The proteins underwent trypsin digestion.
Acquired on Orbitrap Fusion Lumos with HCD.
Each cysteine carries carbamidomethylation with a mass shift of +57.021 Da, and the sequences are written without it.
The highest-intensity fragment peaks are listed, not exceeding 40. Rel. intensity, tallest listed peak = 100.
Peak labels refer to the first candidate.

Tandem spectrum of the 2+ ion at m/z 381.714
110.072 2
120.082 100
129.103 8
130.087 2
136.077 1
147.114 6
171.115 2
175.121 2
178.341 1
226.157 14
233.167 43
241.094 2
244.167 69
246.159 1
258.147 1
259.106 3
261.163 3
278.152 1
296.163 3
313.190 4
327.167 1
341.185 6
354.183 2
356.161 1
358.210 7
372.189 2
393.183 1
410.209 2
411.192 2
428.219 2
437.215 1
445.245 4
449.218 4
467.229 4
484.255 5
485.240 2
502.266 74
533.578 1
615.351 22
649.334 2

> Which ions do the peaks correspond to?
147.114 y1 +K
244.167 y2 +P
358.210 y3 +N
445.245 y4 +S
502.266 y5 +G
615.351 y6 +L
261.163 b2 +FL
129.103 y1-H2O
130.087 y1-NH3
226.157 y2-H2O
341.185 y3-NH3
428.219 y4-NH3
484.255 y5-H2O
485.240 y5-NH3
233.167 a2
171.115 int(LG)
241.094 int(GSN-H2O)
258.147 int(LGS)
259.106 int(GSN)
356.161 int(GSNP)
372.189 int(LGSN)
120.082 imm(F)

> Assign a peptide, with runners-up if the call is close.
1. FLGSNPK (prob. 0.99)

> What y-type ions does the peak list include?
y1, y2, y3, y4, y5 and y6.

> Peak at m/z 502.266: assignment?
The peak at m/z 502.266 is y5: the last 5 residues (GSNPK), charge 1+.

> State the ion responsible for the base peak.
Assignment for m/z 120.082: imm(F), i.e. the immonium ion of phenylalanine.